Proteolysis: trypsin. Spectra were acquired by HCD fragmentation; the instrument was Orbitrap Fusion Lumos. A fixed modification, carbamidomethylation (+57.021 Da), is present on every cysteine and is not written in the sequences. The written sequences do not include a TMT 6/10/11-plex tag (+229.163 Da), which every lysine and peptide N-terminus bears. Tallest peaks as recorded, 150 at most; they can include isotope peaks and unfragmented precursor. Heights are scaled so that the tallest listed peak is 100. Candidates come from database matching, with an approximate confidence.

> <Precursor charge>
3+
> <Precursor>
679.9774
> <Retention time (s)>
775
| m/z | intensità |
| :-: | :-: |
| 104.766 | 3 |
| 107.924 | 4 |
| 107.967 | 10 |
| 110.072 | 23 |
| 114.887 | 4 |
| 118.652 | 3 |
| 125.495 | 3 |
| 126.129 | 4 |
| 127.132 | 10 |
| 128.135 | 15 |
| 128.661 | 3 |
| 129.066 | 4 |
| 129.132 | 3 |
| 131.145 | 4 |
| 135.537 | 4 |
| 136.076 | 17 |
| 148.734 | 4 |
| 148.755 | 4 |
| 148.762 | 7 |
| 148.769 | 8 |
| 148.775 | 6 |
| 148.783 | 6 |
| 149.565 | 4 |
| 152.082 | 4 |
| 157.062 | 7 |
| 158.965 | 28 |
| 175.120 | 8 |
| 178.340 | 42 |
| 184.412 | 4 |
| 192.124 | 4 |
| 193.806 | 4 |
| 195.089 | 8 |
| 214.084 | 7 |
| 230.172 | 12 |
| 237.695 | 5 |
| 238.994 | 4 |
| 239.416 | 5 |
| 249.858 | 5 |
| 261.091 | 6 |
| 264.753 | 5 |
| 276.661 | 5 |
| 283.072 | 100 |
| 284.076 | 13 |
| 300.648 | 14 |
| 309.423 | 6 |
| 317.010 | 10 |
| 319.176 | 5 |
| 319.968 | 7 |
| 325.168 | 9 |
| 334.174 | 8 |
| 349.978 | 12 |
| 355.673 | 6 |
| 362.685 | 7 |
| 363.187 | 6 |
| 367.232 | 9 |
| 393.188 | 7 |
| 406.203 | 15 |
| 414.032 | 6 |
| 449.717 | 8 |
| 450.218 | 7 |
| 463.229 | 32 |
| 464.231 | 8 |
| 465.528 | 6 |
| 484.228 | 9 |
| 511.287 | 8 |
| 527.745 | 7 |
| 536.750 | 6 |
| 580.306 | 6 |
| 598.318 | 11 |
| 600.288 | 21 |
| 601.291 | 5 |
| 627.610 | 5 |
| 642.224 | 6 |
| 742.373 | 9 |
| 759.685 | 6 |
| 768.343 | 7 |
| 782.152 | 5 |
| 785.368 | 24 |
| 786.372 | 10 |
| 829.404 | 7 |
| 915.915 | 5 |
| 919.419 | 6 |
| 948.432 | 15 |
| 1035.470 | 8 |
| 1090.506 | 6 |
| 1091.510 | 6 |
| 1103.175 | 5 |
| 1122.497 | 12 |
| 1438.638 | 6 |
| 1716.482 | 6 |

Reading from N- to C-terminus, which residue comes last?
That is arginine (R).

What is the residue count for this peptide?
A total of 19 residues.

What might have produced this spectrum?
HGSSSGSSSSYGQHGSGSR (confidence 99%)

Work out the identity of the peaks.
463.23: y5 | 785.37: y8 | 110.07: imm. H | 600.29: y6 | 136.08: imm. Y | 406.20: y4 | 128.14: tag reporter | 948.43: y9 | 300.65: y6²⁺ | 1122.50: y11 | 230.17: cleaved tag | 598.32: b4 | 127.13: tag reporter | 786.37: y8 isotope | 367.23: b1 | 742.37: b6 | 449.72: b8-H2O²⁺ | 464.23: y5 isotope | 175.12: y1 | 1035.47: y10 | 511.29: b3 | 334.17: b5-H2O²⁺ | 195.09: int(HG) | 393.19: y8²⁺ | 450.22: b8-H2O²⁺ isotope | 768.34: y8-NH3 | 829.40: b7 | 362.69: b6-H2O²⁺ | 536.75: b10-H2O²⁺ | 1438.64: b13 | 363.19: b6-H2O²⁺ isotope | 1090.51: b10 | 580.31: b4-H2O | 355.67: y7-H2O²⁺ | 1091.51: b10 isotope | 601.29: y6 isotope | 319.18: y3 | 126.13: tag reporter | 131.15: tag reporter | 129.13: tag reporter

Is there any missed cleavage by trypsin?
No missed cleavages.

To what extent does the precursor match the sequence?
Since the calculated m/z is 679.9772, the error works out to +0.2 ppm.